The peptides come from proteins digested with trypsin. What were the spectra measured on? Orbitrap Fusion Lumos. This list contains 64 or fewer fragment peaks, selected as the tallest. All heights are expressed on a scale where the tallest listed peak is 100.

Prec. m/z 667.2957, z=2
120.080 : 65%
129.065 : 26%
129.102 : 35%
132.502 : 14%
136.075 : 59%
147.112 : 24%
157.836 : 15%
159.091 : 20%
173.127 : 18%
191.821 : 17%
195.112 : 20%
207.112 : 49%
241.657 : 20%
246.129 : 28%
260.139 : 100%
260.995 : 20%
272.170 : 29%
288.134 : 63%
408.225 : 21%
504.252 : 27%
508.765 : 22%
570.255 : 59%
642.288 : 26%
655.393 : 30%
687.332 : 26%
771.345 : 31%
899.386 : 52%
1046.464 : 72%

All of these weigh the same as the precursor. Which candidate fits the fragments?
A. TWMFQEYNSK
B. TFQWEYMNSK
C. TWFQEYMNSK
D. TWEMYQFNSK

C fits best.

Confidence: 0.99
Peak labels: imm. F at 120.080 | y1-H2O at 129.102 | imm. Y at 136.075 | y1 at 147.112 | imm. W at 159.091 | a2 at 260.139 | b2 at 288.134 | y5 at 642.288 | y6 at 771.345 | y7 at 899.386 | y8 at 1046.464